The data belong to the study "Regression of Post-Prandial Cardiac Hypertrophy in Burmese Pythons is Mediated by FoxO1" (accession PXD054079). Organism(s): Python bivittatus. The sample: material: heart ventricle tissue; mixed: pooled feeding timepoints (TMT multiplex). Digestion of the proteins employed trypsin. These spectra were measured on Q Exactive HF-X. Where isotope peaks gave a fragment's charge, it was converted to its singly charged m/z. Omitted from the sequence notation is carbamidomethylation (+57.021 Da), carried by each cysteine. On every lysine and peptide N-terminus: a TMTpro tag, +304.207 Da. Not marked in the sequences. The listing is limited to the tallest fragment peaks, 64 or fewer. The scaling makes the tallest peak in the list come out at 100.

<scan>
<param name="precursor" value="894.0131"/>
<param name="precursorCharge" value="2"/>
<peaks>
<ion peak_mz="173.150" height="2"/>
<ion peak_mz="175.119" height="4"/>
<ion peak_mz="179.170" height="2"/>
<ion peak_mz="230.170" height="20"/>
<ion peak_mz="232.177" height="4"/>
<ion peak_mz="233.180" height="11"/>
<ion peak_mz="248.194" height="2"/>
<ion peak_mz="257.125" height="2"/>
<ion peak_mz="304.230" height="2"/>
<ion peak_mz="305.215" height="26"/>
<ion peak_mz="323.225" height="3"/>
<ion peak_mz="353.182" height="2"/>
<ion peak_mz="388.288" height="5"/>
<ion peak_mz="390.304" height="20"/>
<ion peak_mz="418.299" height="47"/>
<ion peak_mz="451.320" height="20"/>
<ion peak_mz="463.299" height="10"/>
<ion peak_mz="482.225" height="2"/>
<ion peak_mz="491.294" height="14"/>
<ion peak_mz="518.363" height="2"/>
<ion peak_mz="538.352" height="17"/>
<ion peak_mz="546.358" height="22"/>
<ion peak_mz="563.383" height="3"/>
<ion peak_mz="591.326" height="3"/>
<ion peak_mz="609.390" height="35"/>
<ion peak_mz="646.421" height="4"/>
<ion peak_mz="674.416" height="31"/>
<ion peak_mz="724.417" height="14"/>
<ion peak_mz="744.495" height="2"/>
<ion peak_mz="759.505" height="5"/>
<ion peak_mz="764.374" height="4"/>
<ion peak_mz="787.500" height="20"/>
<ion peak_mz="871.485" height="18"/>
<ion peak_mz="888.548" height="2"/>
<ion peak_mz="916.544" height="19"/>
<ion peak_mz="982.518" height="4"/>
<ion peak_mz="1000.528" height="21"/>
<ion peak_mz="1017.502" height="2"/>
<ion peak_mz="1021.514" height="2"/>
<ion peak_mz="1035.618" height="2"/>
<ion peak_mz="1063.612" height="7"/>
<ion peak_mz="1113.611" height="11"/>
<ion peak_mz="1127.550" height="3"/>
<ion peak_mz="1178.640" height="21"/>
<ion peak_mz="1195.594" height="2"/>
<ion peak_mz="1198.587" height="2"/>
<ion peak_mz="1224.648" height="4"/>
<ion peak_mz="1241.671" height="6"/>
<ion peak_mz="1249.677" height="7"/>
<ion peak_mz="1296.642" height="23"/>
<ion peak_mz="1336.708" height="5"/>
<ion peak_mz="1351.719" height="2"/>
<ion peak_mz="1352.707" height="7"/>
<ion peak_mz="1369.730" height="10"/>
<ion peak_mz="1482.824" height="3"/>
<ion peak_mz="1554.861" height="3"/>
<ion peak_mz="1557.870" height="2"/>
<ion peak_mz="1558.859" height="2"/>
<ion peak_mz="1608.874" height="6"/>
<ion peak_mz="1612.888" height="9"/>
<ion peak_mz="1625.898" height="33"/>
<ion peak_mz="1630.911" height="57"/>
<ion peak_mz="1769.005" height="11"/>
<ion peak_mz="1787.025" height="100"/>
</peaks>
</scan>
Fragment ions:
y1 451.32
y2 538.35
y3 609.39
y4 724.42
y5 871.49
y6 1000.53
y7 1113.61
y8 1241.67
y9 1369.73
b1 418.30
b2 546.36
b3 674.42
b4 787.50
b5 916.54
b6 1063.61
b7 1178.64
b8 1249.68
b9 1336.71
y6-H2O 982.52
y8-NH3 1224.65
y9-H2O 1351.72
y9-NH3 1352.71
a1 390.30
a2 518.36
a3 646.42
a4 759.51
a5 888.55
a6 1035.62
parent 1787.03
internal QQ 257.13
whole tag 305.22
Best match: IQQIEFDASK, very high, 99%
PTMs: only the fixed ones
Calculated monoisotopic mass: 1786.0122 Da
Share of listed intensity explained: 67%
Bond coverage: 9 of 9
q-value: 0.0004
Precursor neutral mass: 1786.012 Da